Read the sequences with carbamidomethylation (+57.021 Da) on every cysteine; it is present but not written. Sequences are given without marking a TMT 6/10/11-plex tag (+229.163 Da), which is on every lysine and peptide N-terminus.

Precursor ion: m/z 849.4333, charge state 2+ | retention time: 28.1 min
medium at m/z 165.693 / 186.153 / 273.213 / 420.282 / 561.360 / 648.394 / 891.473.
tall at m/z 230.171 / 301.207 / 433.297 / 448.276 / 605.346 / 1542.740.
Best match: AFLSAGDSDGDGK
Conf.: 0.99
Other candidates: n/a
Modified residues: only the fixed ones | Order not shown by the fragments: A5-D7, S8-D9, G10-D11, G12-K13
Fragment annotation: {"230.171": "tag ion", "273.213": "a(1)", "301.207": "b(1)", "420.282": "a(2)", "433.297": "y(2)", "448.276": "b(2)", "561.360": "b(3)", "605.346": "y(4)", "648.394": "b(4)", "891.473": "b(7)"}

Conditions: Taxonomy: Danio rerio. Experimental condition: material: testis; time: 21 days exposure. Digested with trypsin. Acquisition was done on Q Exactive.